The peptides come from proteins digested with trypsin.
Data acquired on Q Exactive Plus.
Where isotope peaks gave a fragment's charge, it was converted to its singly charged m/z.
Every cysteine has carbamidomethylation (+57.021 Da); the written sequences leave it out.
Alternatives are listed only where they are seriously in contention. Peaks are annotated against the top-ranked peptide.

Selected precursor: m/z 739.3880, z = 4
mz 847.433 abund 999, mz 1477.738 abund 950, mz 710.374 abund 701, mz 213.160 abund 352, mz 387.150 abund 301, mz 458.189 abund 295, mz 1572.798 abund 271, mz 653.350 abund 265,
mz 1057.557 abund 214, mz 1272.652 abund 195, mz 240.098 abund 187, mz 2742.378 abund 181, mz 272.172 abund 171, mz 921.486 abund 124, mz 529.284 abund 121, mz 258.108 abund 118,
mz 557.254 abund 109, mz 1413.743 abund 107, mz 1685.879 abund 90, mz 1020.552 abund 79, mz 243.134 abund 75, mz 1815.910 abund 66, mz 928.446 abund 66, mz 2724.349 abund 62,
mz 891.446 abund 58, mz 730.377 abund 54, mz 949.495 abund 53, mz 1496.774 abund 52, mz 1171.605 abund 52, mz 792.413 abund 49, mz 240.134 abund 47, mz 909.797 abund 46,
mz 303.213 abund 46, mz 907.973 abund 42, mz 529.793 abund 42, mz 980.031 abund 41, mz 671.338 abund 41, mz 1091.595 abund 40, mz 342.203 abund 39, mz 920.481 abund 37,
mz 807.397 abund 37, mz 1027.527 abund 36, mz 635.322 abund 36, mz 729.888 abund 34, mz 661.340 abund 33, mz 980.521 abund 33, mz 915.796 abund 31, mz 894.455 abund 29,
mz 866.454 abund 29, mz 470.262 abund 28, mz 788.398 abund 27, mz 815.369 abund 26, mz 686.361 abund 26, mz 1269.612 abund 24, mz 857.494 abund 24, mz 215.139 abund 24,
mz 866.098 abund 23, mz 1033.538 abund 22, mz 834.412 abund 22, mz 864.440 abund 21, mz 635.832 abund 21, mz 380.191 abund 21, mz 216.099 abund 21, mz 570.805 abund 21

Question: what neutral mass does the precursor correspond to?
Computed: 2953.523 Da. Method: (m/z − 1.00728) × 4.

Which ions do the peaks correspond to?
272.172 -> y2 | 653.350 -> y5 | 710.374 -> y6 | 847.433 -> y7 | 1057.557 -> y9 | 529.284 -> y9++ | 1171.605 -> y10 | 1272.652 -> y11 | 686.361 -> y12++ | 729.888 -> y13++ | 1572.798 -> y14 | 1685.879 -> y15 | 907.973 -> y16++ | 2742.378 -> y23 | 213.160 -> b2 | 342.203 -> b3 | 470.262 -> b4 | 1027.527 -> b8 | 570.805 -> b9++ | 635.322 -> b10++ | 1496.774 -> b12 | 792.413 -> b13++ | 949.495 -> b16++ | 2724.349 -> y23-H2O | 215.139 -> int. IE-CO | 216.099 -> int. TN | 240.098 -> int. EQ-H2O | 243.134 -> int. IE | 258.108 -> int. EQ | 380.191 -> int. EHL

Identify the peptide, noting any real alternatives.
VIEQYKEHLEINSVTNPIHGPFHPR
Confidence: 0.99
Alternatives: none in contention